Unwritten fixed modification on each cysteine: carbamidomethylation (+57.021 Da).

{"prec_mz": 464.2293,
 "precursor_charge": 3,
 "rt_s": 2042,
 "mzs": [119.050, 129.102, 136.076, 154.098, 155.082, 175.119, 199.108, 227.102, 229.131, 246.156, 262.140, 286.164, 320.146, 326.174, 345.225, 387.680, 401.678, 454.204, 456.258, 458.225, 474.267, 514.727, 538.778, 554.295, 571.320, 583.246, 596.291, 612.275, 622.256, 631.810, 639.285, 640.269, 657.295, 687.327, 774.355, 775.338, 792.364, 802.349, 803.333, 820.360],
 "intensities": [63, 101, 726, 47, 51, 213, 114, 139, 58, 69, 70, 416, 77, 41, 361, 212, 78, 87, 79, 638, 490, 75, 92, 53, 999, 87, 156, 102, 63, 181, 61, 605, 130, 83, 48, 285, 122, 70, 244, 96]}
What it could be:
#1 QADREGYPEVAR | confident
Modifications: none
Calculated mass: 1389.6637 Da
Precursor mass error: +1.7 ppm
Cleavages seen: 9 of 11
Neutral mass: 1389.666 Da
Fragment matches:
  136.08 immonium Y
  175.12 y1
  199.11 internal PE-CO
  227.10 internal PE
  229.13 y2-NH3
  246.16 y2
  286.16 y5(2+)
  320.15 b6-H2O(2+)
  326.17 internal PEV
  345.23 y3
  401.68 b7-H2O(2+)
  454.20 b4-NH3
  456.26 y4-H2O
  458.23 prec-H2O(3+)
  474.27 y4
  514.73 b9-H2O(2+)
  538.78 y9(2+)
  554.30 y5-NH3
  571.32 y5
  583.25 b5-NH3
  596.29 y10(2+)
  631.81 y11(2+)
  639.29 b6-H2O
  640.27 b6-NH3
  657.30 b6
  792.36 a7
  802.35 b7-H2O
  803.33 b7-NH3
  820.36 b7

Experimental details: In terms of species, the sample is from Segatella baroniae B14. The digestion used trypsin. Fragmentation was carried out by HCD, with Q Exactive HF as the instrument.